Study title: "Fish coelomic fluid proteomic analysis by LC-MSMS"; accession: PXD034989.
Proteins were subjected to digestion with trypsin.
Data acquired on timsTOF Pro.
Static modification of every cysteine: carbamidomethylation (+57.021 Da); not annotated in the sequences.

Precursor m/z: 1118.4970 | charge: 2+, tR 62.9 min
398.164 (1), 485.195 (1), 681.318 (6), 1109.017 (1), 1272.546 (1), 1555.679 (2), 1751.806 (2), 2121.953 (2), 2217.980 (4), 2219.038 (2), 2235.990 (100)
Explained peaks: 1272.55 = y10, 1555.68 = y12, 1751.81 = y14, 2121.95 = y18, 398.16 = b4, 485.20 = b5, 681.32 = b7, 2235.99 = prec
Match: NPDASPVPWCYTTDQTVER
Assignment confidence: probable
Runners-up: nothing close
Molecular formula: C96H142N26O34S
Theoretical neutral mass: 2234.9902 Da
Explained intensity: 94%
Bonds covered: 5 of 18
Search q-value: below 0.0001
Measured neutral mass: 2234.979 Da
Stretches of unproven order: P2-A4, P6-V7, P8-W9, C10-R19